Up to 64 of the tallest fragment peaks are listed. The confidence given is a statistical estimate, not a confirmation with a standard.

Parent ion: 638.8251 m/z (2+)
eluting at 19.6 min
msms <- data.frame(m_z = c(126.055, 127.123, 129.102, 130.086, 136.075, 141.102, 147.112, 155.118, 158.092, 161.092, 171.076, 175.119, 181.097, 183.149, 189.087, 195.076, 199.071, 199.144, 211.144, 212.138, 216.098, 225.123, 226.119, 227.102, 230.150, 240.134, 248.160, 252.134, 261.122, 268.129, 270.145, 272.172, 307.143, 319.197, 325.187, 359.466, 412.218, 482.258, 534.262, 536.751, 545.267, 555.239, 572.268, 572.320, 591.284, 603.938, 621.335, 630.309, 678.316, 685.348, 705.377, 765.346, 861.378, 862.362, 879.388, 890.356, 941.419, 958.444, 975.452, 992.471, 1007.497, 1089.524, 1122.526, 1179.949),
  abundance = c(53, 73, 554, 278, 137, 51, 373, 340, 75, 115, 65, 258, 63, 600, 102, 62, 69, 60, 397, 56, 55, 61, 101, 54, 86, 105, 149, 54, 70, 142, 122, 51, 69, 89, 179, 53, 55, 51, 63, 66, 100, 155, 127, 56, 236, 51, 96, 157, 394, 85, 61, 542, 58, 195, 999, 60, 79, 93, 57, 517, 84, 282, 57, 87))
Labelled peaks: y1 +K (147.112), y2 +T (248.160), y3 +A (319.197), y7 (705.377), y10 +SSQ (1007.497), y11 +D (1122.526), b1 +(+26.02)-K (155.118), b2 +D (270.145), b5 +SSQ (572.268), b6 +L (685.348), b9 +GTD (958.444), y1-H2O (129.102), y1-NH3 (130.086), y2-H2O (230.150), b2-H2O (252.134), b5-NH3 (555.239), b9-NH3 (941.419), a1 (127.123), precursor-NH3²⁺ (630.309)
Top hit: (+26.02)-KDSSQLGTDATK (highly likely)
Mods: an acetaldehyde adduct on the N-terminus; Explained intensity: 30%; Cleavages seen: 7 of 11; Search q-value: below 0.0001; Protein: Band 4.1-like protein 2 (EPB41L2, O43491); Protein positions: 13-24; Precursor neutral mass: 1275.636 Da; Stretches of unproven order: S3-Q5, G7-D9

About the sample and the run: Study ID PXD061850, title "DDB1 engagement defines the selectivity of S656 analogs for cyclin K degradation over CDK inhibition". In terms of species, the sample is from Homo sapiens. Recorded for this sample: strain: OCI-AML5; material: cells. Digestion protease: trypsin. For these measurements the instrument was Q Exactive HF and fragmentation was done by HCD.